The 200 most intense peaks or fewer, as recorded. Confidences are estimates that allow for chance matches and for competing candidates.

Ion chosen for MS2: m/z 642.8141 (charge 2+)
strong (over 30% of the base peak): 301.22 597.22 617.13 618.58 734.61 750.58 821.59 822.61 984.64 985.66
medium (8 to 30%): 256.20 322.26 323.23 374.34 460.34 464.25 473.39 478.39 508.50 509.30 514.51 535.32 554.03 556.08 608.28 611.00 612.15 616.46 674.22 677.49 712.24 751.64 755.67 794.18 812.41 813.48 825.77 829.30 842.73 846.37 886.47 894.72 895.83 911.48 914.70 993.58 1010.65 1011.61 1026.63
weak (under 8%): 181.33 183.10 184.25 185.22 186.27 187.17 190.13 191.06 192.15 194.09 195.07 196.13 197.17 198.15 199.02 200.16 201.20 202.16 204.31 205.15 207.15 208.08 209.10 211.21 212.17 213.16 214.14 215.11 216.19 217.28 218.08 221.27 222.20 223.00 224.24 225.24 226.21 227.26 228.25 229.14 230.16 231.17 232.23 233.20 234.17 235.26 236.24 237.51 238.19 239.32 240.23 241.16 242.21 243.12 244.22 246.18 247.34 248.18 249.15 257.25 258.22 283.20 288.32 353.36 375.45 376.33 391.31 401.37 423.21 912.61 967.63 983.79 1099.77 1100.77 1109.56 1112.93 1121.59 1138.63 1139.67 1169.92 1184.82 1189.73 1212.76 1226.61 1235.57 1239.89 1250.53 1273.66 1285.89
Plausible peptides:
1. [+57.0215]-DQYANYVVQK	45%
2. D[+57.0215]QYANYVVQK	30%
3. anything else	25%
Too few site-determining ions to place the modification firmly.
Precursor neutral mass: 1283.614 Da
Fragment ions for the first candidate:
y2-NH3+ 258.22
b2-H2O+ 283.20
b2+ 301.22
y3+ 374.34
y3+ M+1 375.45
b3+ 464.25
y4+ 473.39
b4+ 535.32
y6+ 750.58
y6+ M+1 751.64
b6+ 812.41
b6+ M+1 813.48
y7+ 821.59
y7+ M+1 822.61
b7+ 911.48
b7+ M+1 912.61
y8-NH3+ 967.63
y8+ 984.64
y8+ M+1 985.66
b8-NH3+ 993.58
b8+ 1010.65
b8+ M+1 1011.61
b9-NH3+ 1121.59
b9+ 1138.63
b9+ M+1 1139.67

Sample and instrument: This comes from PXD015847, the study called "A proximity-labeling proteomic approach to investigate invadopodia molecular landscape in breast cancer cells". Organism of origin: Homo sapiens. The protease used was trypsin. The mass spectrometer was LTQ Orbitrap Velos. The fragment scans are low resolution (about ±0.5 m/z).